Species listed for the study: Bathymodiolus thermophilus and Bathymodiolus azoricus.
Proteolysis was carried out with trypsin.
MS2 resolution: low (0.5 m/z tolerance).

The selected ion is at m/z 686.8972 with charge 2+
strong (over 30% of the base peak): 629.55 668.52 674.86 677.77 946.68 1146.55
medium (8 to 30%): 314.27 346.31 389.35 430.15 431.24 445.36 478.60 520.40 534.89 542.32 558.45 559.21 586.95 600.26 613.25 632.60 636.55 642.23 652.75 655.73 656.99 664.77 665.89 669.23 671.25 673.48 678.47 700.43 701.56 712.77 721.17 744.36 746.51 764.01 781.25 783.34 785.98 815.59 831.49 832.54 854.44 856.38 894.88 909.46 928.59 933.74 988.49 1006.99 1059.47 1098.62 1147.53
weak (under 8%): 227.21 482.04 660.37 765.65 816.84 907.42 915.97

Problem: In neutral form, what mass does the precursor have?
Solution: That works out to 1371.780 Da: (m/z − 1.00728) × 2.

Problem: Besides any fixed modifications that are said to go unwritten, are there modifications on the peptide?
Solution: No reportable modification.

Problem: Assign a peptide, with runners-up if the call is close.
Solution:
* LLSLDMAALVAGAK (confident, 99%)

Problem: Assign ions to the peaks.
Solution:
ion	m/z
y(4)	346.31
y(5)	445.36
y(6)	558.45
y(7)	629.55
y(8)	700.43
y(9)	831.49
y(10)	946.68
y(11)	1059.47
y(12)	1146.55
b(2)	227.21
b(3)	314.27
b(5)	542.32
b(6)	673.48
b(7)	744.36
b(8)	815.59
b(9)	928.59
b(11)	1098.62
precursor-H2O^2	677.77
y(8) iso1	701.56
y(9) iso1	832.54
y(12) iso1	1147.53

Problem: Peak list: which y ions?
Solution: y4, y5, y6, y7, y8, y9, y10, y11 and y12.

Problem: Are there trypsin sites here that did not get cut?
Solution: No missed cleavages.

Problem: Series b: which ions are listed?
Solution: b2, b3, b5, b6, b7, b8, b9 and b11.